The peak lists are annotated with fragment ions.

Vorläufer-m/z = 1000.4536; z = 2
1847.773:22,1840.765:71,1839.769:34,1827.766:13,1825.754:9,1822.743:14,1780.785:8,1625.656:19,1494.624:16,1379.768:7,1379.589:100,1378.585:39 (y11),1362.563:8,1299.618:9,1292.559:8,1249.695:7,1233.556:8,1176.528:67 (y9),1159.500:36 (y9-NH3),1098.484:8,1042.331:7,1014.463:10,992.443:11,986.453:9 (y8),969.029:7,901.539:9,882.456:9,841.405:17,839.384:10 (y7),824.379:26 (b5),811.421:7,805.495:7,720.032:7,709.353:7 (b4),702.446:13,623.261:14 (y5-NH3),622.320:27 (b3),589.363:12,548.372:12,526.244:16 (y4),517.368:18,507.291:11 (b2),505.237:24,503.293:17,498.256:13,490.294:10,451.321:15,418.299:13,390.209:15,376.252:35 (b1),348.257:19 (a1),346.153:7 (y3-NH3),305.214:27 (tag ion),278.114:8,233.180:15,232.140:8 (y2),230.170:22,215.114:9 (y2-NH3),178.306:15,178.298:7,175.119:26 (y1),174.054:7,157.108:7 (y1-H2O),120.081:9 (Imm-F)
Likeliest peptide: [TMTpro]-AMDSDW[Trp->Kynurenin]FAQNYMGR
Confidence: good
Other candidates: -
Intensity explained: 37%; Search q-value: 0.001; Species: Mus musculus; Residues the ladder does not order: A8-N10, Y11-M12

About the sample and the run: The sample material stems from Mus musculus. Recorded for this sample: strain: C57BL/6J; genotype: wild type; mixed in run: ages 6, 15, 24 and 30 months. The proteins were cleaved with trypsin. Mass spectrometer used: Orbitrap Fusion Lumos.